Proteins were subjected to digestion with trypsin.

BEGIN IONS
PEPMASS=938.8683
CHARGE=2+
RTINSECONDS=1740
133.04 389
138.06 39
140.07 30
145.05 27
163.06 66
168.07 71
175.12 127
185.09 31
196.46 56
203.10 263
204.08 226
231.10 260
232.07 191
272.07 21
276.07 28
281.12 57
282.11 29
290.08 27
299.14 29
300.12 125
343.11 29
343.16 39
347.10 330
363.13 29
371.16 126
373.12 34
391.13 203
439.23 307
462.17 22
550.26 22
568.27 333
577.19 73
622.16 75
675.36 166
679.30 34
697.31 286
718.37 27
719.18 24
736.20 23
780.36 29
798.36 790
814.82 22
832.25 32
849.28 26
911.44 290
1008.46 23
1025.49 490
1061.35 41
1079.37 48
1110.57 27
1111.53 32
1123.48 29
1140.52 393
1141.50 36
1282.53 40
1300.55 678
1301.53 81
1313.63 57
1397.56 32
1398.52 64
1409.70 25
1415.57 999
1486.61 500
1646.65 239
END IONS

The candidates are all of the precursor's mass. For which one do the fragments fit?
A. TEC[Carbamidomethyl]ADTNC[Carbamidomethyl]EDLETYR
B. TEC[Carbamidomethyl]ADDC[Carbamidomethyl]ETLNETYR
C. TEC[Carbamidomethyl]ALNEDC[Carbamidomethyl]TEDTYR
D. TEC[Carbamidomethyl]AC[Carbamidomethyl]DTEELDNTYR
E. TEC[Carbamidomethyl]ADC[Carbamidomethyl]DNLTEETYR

Pick E, TEC[Carbamidomethyl]ADC[Carbamidomethyl]DNLTEETYR. b and y ions with a match: 11 for A, 12 for B, 8 for C, 9 for D and 17 for E.

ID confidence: 0.99
Ions assigned: 175.12 is y1+ | 439.23 is y3+ | 568.27 is y4+ | 697.31 is y5+ | 798.36 is y6+ | 911.44 is y7+ | 1025.49 is y8+ | 1140.52 is y9+ | 1300.55 is y10+ | 1415.57 is y11+ | 1486.61 is y12+ | 1646.65 is y13+ | 231.10 is b2+ | 391.13 is b3+ | 462.17 is b4+ | 577.19 is b5+ | 1079.37 is b9+ | 550.26 is y4-H2O+ | 679.30 is y5-H2O+ | 780.36 is y6-H2O+ | 1008.46 is y8-NH3+ | 1123.48 is y9-NH3+ | 1282.53 is y10-H2O+ | 1397.56 is y11-H2O+ | 814.82 is y13-H2O++ | 373.12 is b3-H2O+ | 203.10 is a2+ | 363.13 is a3+ | 204.08 is int. C[Carbamidomethyl]A-CO | 232.07 is int. C[Carbamidomethyl]A | 272.07 is int. EC[Carbamidomethyl]-H2O | 276.07 is int. DC[Carbamidomethyl] | 290.08 is int. EC[Carbamidomethyl] | 343.16 is int. DNL | 347.10 is int. C[Carbamidomethyl]AD | 133.04 is immonium C(cam)